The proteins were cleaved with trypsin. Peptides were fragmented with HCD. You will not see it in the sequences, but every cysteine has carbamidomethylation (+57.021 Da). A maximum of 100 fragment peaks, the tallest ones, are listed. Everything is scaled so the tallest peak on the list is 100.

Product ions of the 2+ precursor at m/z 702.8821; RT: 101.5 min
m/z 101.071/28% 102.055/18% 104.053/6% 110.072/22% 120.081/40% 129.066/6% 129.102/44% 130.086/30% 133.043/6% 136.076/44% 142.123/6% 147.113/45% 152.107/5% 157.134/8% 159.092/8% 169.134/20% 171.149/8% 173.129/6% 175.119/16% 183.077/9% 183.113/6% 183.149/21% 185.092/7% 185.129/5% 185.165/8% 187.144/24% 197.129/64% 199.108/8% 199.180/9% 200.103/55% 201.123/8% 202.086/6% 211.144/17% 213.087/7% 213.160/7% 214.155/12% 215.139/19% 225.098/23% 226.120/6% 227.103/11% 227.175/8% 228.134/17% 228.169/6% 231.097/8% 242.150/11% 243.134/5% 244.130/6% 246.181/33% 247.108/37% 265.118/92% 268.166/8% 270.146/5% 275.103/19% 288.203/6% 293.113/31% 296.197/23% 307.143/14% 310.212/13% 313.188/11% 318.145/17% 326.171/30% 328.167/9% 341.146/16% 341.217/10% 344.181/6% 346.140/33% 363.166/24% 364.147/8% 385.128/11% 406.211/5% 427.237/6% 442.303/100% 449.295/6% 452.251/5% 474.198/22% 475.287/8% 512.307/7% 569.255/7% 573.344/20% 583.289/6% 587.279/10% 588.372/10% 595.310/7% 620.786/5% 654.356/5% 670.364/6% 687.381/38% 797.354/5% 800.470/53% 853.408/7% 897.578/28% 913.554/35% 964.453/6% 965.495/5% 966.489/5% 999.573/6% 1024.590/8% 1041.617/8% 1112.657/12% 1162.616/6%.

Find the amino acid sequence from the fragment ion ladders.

Precursor m/z 702.8821 at 2+ works out to 1403.750 Da neutral mass.

In the y series, reading runs from the C-terminus and begins at water plus a proton (19.018):
y1 147.113: +128.095 = K
y2 246.181: +99.068 = V
y4 442.303: +196.122 = a mass that would fit P + V
y5 573.344: +131.041 = M
y6 687.381: +114.037 = N
y7 800.470: +113.089 = L/I
y8 913.554: +113.084 = L/I
y9 1041.617: +128.063 = Q
y10 1112.657: +71.040 = A
Difference between MH+ and the last y ion: 292.10 = a mass that would fit E + Y

With a proton (1.007) as the starting point, the b ladder from the N-terminus reads:
b2 293.113: +292.106 = a mass that would fit E + Y
b3 364.147: +71.034 = A

Partial sequence: [292.106 Da]AQLLNM[196.122 Da]VK. Mass does not tell L from I, so L stands for either.

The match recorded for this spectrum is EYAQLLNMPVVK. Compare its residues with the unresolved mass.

Gap 292.106 -> EY (292.106)
Gap 196.122 -> PV (196.121)
Calculated mass 1403.748 Da; observed 1403.750 Da.

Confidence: 0.99
Fragment ions: y(4) = 442.303, a(2) = 265.118, internal-PV = 197.129, internal-AQ = 200.103, y(7) = 800.470, y(1) = 147.113, y(1)-H2O = 129.102, immonium Y = 136.076, y(6) = 687.381, y(8) = 913.554, b(3)-H2O = 346.140, y(2) = 246.181, b(2) = 293.113, y(1)-NH3 = 130.086, immonium Q = 101.071, internal-YAQ = 363.166, internal-PVV = 296.197, b(4)-H2O = 474.198, y(5) = 573.344, internal-PV-CO = 169.134, b(2)-H2O = 275.103, a(1) = 102.055, internal-LN = 228.134, y(10) = 1112.657, internal-QL-CO = 214.155, internal-AQL = 313.188, internal-QL = 242.150, internal-LLN = 341.217, b(5)-H2O = 587.279, internal-MPV = 328.167, internal-LL-CO = 199.180, b(3) = 364.147, y(9)-NH3 = 1024.590, y(9) = 1041.617, internal-LL = 227.175, y(2)-H2O = 228.169, internal-MPVV = 427.237, y(6)-NH3 = 670.364, immonium M = 104.053